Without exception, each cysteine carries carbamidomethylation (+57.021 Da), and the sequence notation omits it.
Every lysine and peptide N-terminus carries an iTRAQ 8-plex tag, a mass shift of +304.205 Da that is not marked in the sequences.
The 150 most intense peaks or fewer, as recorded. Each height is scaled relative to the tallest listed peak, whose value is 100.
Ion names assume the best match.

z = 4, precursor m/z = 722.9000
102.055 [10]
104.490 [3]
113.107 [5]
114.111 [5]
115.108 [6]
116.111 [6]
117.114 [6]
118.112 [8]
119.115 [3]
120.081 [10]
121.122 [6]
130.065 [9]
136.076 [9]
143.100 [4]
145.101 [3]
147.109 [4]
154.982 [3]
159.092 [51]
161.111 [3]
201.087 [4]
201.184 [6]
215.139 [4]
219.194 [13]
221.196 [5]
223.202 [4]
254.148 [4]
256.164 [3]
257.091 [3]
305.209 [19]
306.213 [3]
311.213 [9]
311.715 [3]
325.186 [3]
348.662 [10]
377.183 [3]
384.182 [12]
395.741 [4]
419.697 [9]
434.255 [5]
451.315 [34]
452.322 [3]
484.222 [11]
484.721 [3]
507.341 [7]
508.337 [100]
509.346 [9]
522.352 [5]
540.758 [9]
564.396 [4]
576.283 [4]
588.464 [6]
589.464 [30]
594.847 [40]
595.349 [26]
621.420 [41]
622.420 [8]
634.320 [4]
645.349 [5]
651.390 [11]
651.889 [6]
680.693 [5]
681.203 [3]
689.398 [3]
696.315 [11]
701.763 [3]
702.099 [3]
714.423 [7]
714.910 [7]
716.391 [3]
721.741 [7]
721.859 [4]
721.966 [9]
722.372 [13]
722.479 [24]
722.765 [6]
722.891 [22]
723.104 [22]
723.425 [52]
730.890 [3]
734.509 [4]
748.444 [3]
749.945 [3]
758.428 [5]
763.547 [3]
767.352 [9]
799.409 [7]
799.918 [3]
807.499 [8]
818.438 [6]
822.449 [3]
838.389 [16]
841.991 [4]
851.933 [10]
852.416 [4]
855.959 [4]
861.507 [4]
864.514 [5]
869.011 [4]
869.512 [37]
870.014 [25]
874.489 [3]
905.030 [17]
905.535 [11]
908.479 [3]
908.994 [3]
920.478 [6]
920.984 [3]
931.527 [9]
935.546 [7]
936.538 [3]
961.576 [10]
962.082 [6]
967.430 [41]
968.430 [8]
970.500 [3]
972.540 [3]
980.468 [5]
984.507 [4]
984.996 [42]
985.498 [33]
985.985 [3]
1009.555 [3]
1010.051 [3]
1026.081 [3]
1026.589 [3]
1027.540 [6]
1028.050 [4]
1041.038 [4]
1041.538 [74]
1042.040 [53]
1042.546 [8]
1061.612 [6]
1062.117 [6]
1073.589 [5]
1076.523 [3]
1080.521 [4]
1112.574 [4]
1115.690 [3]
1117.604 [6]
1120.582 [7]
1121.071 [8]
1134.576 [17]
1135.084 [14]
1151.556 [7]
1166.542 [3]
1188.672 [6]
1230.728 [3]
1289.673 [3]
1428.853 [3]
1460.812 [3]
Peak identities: 451.315 is y1 +K, 508.337 is y2 +G, 621.420 is y3 +L, 311.213 is y3^2+, 807.499 is y4 +W, 714.910 is y9^2+, 869.512 is y12^2+ +PLV, 905.030 is y13^2+ +A, 961.576 is y14^2+ +L, 1026.081 is y15^2+ +E, 1061.612 is y16^2+ +A, 434.255 is b1 +E, 696.315 is b3 +M[Oxidation]D, 767.352 is b4 +A, 838.389 is b5 +A, 967.430 is b6 +E, 1080.521 is b7 +L, 1151.556 is b8 +A, 799.409 is b12^2+, 855.959 is b13^2+ +L, 920.478 is b14^2+ +E, 984.996 is b15^2+ +E, 1041.538 is b16^2+ +L, 1134.576 is b17^2+ +W, 395.741 is y4-NH3^2+, 722.891 is p^4+, 201.087 is int(AE), 689.398 is int(PLVHLE), 102.055 is imm(E), 159.092 is imm(W), 305.209 is intact tag, 113.107 is reporter, 114.111 is reporter, 115.108 is reporter, 116.111 is reporter, 117.114 is reporter, 118.112 is reporter, 119.115 is reporter, 121.122 is reporter, 306.213 is intact tag isotope, 311.715 is y3^2+ isotope, 452.322 is y1 isotope, 622.420 is y3 isotope, 799.918 is b12^2+ isotope, 870.014 is y12^2+ isotope, 905.535 is y13^2+ isotope, 920.984 is b14^2+ isotope, 962.082 is y14^2+ isotope, 968.430 is b6 isotope, 985.498 is b15^2+ isotope, 1026.589 is y15^2+ isotope, 1042.040 is b16^2+ isotope, 1042.546 is b16^2+ 2nd isotope, 1062.117 is y16^2+ isotope, 1135.084 is b17^2+ isotope
Leading candidate: EM[Oxidation]DAAELAPLVHLEELWLGK
Est. probability: 0.99
Mass error: +3.3 ppm
Matched intensity: 57%
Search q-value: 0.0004
From protein: Protein phosphatase 1 regulatory subunit 7 (PHATRDRAFT_14518, B7G5N3)
Position in protein: 111-130
Observed mass: 2887.571 Da
Order not shown by the fragments: M2-D3, P9-V11

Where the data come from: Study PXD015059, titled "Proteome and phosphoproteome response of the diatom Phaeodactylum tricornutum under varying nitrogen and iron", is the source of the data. Sampled organism(s): Phaeodactylum tricornutum. The sample: material: cells. The enzyme used for digestion was trypsin. The instrument used was LTQ Orbitrap Velos.